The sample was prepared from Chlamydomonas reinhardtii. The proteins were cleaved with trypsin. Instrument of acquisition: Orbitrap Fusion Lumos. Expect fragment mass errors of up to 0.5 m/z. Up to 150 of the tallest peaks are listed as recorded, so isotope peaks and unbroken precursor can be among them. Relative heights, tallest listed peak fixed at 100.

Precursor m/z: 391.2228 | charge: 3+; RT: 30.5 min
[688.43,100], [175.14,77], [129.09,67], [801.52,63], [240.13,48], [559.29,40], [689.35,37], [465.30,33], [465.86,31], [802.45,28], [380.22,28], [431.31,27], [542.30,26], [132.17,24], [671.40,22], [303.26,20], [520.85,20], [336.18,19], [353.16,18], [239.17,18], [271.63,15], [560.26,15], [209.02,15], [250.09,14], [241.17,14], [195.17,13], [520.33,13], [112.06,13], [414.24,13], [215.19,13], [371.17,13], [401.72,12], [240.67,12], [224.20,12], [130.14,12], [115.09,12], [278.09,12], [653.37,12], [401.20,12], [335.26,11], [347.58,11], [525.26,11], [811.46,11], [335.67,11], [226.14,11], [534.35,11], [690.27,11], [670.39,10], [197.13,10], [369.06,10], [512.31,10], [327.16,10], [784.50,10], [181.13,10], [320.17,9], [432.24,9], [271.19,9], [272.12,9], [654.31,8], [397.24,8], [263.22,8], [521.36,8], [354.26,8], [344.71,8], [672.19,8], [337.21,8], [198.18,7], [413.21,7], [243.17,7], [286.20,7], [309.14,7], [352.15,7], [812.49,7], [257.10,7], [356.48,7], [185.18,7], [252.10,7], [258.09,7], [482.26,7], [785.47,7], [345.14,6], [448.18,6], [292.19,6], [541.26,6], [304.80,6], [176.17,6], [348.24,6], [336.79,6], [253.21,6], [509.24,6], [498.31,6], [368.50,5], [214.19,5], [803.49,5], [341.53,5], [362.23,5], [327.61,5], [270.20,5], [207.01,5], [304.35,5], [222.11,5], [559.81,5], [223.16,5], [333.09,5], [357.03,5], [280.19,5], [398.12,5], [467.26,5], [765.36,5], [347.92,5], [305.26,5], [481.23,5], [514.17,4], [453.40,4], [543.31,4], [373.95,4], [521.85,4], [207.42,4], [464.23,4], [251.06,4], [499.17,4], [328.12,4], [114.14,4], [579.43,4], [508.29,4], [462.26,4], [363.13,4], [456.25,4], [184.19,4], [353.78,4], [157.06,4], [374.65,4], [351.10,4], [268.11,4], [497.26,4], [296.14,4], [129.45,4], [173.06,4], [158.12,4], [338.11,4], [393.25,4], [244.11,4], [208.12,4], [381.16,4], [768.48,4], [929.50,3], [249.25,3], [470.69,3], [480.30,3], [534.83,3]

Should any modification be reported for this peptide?
Negative.

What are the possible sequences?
{"NQKIEQQKR": 0.99}

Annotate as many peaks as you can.
y(1): 175.14
y(2): 303.26
y(3): 431.31
y(4): 559.29
y(5): 688.43
y(6): 801.52
y(6)(2+): 401.72
y(7): 929.50
y(7)(2+): 465.30
b(2): 243.17
y(3)-NH3: 414.24
y(5)-NH3: 671.40
y(6)-NH3: 784.50
b(2)-NH3: 226.14
a(2): 215.19
b(3) or b(6)(2+): 371.17
y(3) iso1: 432.24
y(5) iso1: 689.35
y(6)-NH3 iso1: 785.47
y(6) iso1: 802.45